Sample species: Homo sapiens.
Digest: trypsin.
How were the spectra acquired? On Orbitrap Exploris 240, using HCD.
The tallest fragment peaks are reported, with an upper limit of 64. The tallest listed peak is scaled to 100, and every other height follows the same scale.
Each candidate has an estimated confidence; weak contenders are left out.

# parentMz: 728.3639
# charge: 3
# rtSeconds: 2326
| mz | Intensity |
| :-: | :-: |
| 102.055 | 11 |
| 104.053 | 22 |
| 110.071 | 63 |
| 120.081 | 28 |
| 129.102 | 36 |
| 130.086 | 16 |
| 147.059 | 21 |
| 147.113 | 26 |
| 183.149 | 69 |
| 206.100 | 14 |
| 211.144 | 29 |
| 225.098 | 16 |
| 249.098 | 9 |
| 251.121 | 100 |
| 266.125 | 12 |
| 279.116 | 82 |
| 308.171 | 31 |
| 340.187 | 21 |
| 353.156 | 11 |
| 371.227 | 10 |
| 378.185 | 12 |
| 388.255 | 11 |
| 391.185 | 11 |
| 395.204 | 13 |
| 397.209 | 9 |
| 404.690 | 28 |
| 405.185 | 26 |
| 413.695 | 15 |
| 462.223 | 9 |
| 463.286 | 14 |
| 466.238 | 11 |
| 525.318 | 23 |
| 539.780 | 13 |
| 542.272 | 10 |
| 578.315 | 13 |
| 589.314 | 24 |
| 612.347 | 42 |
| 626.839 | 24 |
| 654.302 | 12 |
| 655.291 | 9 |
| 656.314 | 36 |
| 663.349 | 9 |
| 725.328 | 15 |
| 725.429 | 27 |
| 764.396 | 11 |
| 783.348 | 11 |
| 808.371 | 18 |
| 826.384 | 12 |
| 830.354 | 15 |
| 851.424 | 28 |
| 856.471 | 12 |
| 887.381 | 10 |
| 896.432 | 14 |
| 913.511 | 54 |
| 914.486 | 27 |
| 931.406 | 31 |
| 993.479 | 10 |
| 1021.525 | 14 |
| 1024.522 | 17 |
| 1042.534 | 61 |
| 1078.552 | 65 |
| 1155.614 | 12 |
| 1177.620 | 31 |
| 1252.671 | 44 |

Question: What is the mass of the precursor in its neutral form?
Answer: 2182.070 Da, the result of (m/z minus 1.00728) times 3.

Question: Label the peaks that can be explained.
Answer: 102.055: immonium E, 104.053: immonium M, 110.071: immonium H, 120.081: immonium F, 129.102: y1-H2O, 130.086: y1-NH3, 147.113: y1, 308.171: b3, 340.187: int PIE, 353.156: int SHQ, 371.227: y3-NH3, 388.255: y3, 395.204: b4, 397.209: int PIEG, 466.238: int LSHQ, 525.318: y4, 542.272: b5, 578.315: y10^2+, 612.347: y5, 626.839: y11^2+, 656.314: b6, 725.429: y6, 830.354: b7, 856.471: y7, 931.406: b8, 1024.522: y9-H2O, 1042.534: y9, 1155.614: y10, 1252.671: y11

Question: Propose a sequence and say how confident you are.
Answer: {"VAHSFNC(pam)TPIEGMLSHQLK": "90%"}

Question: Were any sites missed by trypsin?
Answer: None were missed.

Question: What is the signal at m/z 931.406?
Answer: The signal at m/z 931.406 corresponds to b8, namely the first 8 residues (VAHSFNCT), charge 1+.